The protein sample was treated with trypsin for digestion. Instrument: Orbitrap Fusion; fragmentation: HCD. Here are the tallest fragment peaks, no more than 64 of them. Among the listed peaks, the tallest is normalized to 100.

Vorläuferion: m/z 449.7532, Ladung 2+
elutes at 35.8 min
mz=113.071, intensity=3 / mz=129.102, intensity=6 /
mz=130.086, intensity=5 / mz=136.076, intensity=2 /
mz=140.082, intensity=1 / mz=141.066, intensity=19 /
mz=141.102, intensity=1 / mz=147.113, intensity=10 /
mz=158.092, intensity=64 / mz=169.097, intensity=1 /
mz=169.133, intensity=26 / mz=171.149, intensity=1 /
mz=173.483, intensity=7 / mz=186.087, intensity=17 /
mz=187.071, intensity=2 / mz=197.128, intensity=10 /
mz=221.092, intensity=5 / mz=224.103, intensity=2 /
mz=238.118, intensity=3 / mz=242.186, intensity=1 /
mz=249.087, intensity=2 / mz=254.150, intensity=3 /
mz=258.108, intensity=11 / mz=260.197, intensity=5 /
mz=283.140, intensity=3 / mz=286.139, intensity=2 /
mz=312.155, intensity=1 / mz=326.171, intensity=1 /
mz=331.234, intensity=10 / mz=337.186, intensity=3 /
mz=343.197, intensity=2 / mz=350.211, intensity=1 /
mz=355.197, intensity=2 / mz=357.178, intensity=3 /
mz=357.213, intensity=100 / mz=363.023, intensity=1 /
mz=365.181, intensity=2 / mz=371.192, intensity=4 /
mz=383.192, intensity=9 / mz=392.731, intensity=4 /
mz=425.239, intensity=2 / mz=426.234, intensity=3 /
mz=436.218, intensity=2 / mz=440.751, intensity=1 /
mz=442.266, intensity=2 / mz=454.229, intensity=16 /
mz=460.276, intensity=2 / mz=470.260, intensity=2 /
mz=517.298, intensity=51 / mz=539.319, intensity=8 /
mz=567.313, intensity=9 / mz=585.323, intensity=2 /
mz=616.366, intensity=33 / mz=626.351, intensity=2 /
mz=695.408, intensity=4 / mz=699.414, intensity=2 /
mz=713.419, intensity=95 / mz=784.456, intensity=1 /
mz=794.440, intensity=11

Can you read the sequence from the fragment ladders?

The precursor at m/z 449.7532, charge 2+, has a neutral mass of 897.492 Da.

y series, C-terminal end first, starting from the mass of water plus a proton (19.018):
y1 147.113: +128.095 = K
y2 260.197: +113.084 = L/I
y3 331.234: +71.037 = A
y4 460.276: +129.042 = E
y5 517.298: +57.022 = G
y6 616.366: +99.068 = V
y7 713.419: +97.053 = P
y8 784.456: +71.037 = A
Taking the last y ion from MH+ leaves 114.04 = N

Here is the b series, read from the N-terminus and starting from a proton (1.007):
b2 186.087: +185.080 = a mass that would fit A + N, or G + Q
b3 283.140: +97.053 = P

NAPVGEALK matches; calculated mass 897.492 Da. The masses do not tell L from I, so that choice is not read from the ladders.

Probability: 0.99
Fragment ions: 129.102 is y1-H2O+, 130.086 is y1-NH3+, 141.102 is int. AP-CO, 147.113 is y1+, 158.092 is a2+, 169.097 is int. AP, 169.133 is int. PV-CO, 186.087 is b2+, 187.071 is int. GE, 197.128 is int. PV, 242.186 is y2-H2O+, 254.150 is int. PVG, 258.108 is int. GEA, 260.197 is y2+, 283.140 is b3+, 286.139 is int. VGE, 331.234 is y3+, 357.178 is int. VGEA, 357.213 is y7++, 365.181 is b4-NH3+, 371.192 is int. GEAL, 383.192 is int. PVGE, 392.731 is y8++, 440.751 is prec-H2O++, 442.266 is y4-H2O+, 454.229 is int. PVGEA, 460.276 is y4+, 517.298 is y5+, 567.313 is int. PVGEAL, 616.366 is y6+, 695.408 is y7-H2O+, 713.419 is y7+, 784.456 is y8+